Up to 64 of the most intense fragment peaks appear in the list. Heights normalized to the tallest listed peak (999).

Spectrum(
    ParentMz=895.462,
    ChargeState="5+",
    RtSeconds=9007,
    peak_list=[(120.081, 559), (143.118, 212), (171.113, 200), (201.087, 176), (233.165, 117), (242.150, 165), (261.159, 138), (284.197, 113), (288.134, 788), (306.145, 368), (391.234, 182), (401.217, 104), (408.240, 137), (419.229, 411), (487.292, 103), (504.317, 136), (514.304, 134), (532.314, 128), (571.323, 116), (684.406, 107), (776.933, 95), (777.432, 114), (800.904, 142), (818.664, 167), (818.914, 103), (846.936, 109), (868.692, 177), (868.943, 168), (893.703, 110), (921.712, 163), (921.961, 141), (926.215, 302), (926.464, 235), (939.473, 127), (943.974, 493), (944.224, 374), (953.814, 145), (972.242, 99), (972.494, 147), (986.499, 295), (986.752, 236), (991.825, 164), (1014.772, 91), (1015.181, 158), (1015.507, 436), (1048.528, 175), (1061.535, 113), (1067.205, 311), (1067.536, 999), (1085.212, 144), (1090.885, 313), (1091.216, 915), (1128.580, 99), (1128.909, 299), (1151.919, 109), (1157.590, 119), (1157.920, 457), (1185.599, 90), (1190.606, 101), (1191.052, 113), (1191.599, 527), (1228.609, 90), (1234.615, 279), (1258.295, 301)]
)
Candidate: GTFLLGLAETSLAGVANHLLDC[Carbamidomethyl]FIYEDQIRPQDREELLR
Confidence: 90%
Mods: carbamidomethylation on C22
Molecular formula: C198H314N54O62S
Calculated mass: 4472.2798 Da
Intensity explained: 53%
Bonds covered: 10 of 38
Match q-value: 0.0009
Protein: Band 3 anion transport protein (Slc4a1, P04919)
Observed mass: 4472.274 Da
Fragment matches: 408.240: y6^2, 776.933: y12^2, 1015.181: y24^3, 1067.205: y26^3, 1090.885: y27^3, 1128.580: y28^3, 1157.590: y29^3, 306.145: b3, 419.229: b4, 532.314: b5, 288.134: b3-H2O, 401.217: b4-H2O, 514.304: b5-H2O, 571.323: b6-H2O, 684.406: b7-H2O, 391.234: a4, 504.317: a5, 242.150: internal-GLA, 284.197: internal-LLG, 120.081: immonium F, 777.432: y12^2 13C, 1015.507: y24^3 13C, 1067.536: y26^3 13C, 1091.216: y27^3 13C, 1128.909: y28^3 13C, 1157.920: y29^3 13C

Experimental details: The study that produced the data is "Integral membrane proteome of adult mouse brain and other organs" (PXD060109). Organism(s): Mus musculus. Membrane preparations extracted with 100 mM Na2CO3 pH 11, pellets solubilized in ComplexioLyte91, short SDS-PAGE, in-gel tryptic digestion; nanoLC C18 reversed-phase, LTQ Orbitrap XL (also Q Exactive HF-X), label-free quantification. Sample conditions: genotype: wild type; material: heart; extract: integral membrane fraction (carbonate-extracted); time: adult. Enzyme: trypsin.